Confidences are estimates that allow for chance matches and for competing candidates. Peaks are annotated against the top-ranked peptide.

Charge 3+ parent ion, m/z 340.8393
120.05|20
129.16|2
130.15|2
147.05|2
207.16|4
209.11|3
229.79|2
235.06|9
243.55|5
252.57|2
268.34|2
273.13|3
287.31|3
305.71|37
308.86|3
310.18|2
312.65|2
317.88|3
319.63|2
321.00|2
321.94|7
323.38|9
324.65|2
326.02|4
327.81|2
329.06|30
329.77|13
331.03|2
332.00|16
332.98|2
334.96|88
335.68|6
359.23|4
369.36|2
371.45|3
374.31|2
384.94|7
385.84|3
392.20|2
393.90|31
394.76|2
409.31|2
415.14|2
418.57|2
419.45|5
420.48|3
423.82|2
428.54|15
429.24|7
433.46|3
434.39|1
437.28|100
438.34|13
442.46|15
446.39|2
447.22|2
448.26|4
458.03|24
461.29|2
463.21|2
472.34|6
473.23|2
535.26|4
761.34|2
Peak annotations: 120.05 immonium F, 147.05 y1, 207.16 a2, 235.06 b2, 243.55 b4^2, 268.34 y5^2, 287.31 b5^2, 332.00 b3-17, 334.96 parent-18^3, 393.90 y7^2, 437.28 y8^2, 448.26 y4, 535.26 y5, 761.34 b7
Proposed peptide: FSNHSSTIK (confidence 75%)
Neutral mass: 1019.496 Da

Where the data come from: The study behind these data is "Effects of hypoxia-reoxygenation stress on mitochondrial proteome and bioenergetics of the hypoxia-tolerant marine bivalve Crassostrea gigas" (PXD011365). organism=Magallana gigas. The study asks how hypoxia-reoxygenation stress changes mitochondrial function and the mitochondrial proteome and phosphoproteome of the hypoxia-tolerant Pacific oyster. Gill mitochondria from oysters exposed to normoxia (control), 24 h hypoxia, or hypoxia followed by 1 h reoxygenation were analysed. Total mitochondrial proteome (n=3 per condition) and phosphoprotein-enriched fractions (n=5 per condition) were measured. The sample: material: gill mitochondria; extract: phosphoprotein-enriched mitochondrial proteins. The peptides come from proteins digested with trypsin. Fragment tolerance: 0.5 m/z.